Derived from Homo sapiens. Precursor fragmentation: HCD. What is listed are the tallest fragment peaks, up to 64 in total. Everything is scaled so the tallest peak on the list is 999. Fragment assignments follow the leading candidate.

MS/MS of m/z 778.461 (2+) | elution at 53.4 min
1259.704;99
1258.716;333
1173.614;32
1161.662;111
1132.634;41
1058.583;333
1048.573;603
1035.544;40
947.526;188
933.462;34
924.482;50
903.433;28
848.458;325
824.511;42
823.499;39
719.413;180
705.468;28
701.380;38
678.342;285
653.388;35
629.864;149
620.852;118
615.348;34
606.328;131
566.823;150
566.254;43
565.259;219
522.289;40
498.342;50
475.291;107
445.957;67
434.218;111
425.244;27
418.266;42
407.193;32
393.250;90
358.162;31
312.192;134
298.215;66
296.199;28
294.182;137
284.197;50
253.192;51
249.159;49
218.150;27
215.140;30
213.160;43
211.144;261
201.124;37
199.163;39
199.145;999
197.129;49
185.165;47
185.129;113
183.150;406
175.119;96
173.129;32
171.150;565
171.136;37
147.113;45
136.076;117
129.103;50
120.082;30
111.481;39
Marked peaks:
- y1 +K, 147.113
- y2 +A, 218.150
- y4 +TV, 418.266
- y5 +G, 475.291
- y6 +M, 606.328
- y7 +L, 719.413
- y8 +E, 848.458
- y9 +V, 947.526
- y10 +T, 1048.573
- y11 +L, 1161.662
- y12 +P, 1258.716
- y12^2+, 629.864
- b2 +VV, 199.145
- b3 +V, 298.215
- y1-H2O, 129.103
- y2-NH3, 201.124
- y12-H2O^2+, 620.852
- a2, 171.150
- int PL-CO, 183.150
- int VP, 197.129
- int PL, 211.144
- int LT, 215.140
- int PLT-H2O, 294.182
- int VVP, 296.199
- int PLT, 312.192
- int PLTVEL, 653.388
Interpretation: VVVPLTVELMGTVAK
How sure: firm
Runners-up: nothing close
Modifications: none | Theoretical neutral mass: 1554.9055 Da | Explained intensity: 65% | Bonds covered: 12 of 14 | From protein: Vascular endothelial growth factor B (VEGFB, P49765) | Position in protein: 52-66 | Protein's organism: Homo sapiens